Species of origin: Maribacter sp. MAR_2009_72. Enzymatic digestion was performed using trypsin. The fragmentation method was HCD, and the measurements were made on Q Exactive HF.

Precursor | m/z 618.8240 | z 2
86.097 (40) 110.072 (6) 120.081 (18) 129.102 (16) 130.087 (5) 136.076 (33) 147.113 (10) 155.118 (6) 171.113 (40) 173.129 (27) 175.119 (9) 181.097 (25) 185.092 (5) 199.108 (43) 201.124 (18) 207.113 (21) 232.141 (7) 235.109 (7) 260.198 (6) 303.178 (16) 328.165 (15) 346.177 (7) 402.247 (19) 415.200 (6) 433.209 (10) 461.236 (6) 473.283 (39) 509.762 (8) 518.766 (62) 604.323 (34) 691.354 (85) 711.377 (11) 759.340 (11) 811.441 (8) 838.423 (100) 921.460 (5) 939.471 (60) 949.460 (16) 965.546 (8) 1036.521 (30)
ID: LSPTFSMAVAGR
Conf.: 99%
Could also be: nothing close
Modifications: none | Chemical formula: C54H89N15O16S | Calculated mass: 1235.6332 Da | Error: +0.2 ppm | Backbone bonds with an ion: 10 of 11 | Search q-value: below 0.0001 | Precursor neutral mass: 1235.633 Da
Labelled peaks:
ion	m/z
immonium L/I	86.097
immonium F	120.081
internal-AV	171.113
a2	173.129
y1	175.119
internal-PT-18	181.097
internal-SP	185.092
internal-PT	199.108
b2	201.124
internal-FS-28	207.113
y2	232.141
internal-FS	235.109
y3	303.178
internal-PTF-18	328.165
internal-PTF	346.177
y4	402.247
internal-SPTF	433.209
y9-18(2+)	461.236
y5	473.283
y10-18(2+)	509.762
y10(2+)	518.766
y6	604.323
y7	691.354
y8	838.423
y9-18	921.460
y9	939.471
y10	1036.521